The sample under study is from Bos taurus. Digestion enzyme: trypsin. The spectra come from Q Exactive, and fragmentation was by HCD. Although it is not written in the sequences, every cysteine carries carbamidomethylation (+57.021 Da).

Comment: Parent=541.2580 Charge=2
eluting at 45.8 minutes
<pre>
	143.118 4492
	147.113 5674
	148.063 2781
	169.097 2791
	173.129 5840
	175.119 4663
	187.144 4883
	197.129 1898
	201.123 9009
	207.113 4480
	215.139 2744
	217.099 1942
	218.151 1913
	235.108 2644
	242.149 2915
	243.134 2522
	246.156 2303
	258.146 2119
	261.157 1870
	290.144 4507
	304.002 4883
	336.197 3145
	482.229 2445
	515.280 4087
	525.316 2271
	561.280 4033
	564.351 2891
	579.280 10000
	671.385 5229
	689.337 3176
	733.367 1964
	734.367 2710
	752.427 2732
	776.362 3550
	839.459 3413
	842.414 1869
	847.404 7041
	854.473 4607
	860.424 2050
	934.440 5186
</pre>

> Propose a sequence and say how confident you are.
FSASQWEAR
Certainty: confident

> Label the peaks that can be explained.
{"y1": 175.119, "a2": 207.113, "b2-18": 217.099, "b2": 235.108, "y2": 246.156, "y4": 561.280, "y5": 689.337, "y6": 776.362, "y7": 847.404, "y8": 934.440}

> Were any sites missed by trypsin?
Missed sites: 0.

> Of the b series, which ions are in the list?
b2.